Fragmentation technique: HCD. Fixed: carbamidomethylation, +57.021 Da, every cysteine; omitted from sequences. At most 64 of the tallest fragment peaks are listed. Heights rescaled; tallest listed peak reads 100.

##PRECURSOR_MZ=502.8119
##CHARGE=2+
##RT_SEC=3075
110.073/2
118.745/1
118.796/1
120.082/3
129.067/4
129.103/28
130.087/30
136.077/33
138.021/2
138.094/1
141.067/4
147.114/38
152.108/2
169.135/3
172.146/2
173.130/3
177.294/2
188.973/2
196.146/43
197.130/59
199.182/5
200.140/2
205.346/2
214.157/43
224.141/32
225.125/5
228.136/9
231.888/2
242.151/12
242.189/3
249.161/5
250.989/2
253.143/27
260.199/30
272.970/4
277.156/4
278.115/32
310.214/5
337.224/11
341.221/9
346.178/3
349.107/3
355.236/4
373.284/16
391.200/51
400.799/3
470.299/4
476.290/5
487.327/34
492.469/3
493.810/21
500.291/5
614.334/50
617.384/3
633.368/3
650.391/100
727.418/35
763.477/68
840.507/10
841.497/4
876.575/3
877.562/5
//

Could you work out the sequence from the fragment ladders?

The precursor has m/z 502.8119 and charge 2+, which gives a neutral mass of 1003.609 Da.

y series read C-terminus first; origin at water plus a proton (19.018):
y1 147.114: +128.096 = K
y2 260.199: +113.085 = L/I
y3 373.284: +113.085 = L/I
y4 487.327: +114.043 = N
y5 650.391: +163.064 = Y
y6 763.477: +113.086 = L/I
Intact peptide (MH+) less the final y ion: 241.14 = a gap, perhaps L/I + Q

We read the b series from the N-terminus, starting from a proton (1.007):
b2 242.151: +241.144 = a gap, perhaps L/I + Q
b3 355.236: +113.085 = L/I

What the steps support is [241.144]LYNLLK; they leave the rest open. I and L are not distinguished.

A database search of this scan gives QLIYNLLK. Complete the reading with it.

QL weighs 241.143, for the gap of 241.144.
Total: 1003.607 Da calculated, 1003.609 Da from the precursor.

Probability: 0.99
Interpreted peaks:
147.114 y1
260.199 y2
373.284 y3
487.327 y4
650.391 y5
763.477 y6
242.151 b2
355.236 b3
129.103 y1-H2O
130.087 y1-NH3
242.189 y2-H2O
470.299 y4-NH3
633.368 y5-NH3
224.141 b2-H2O
225.125 b2-NH3
337.224 b3-H2O
500.291 b4-H2O
614.334 b5-H2O
727.418 b6-H2O
840.507 b7-H2O
214.157 a2
493.810 p-H2O^2+
200.140 int. NL-CO
228.136 int. NL
249.161 int. IY-CO
277.156 int. IY
278.115 int. YN
341.221 int. NLL
391.200 int. IYN
136.077 immonium Y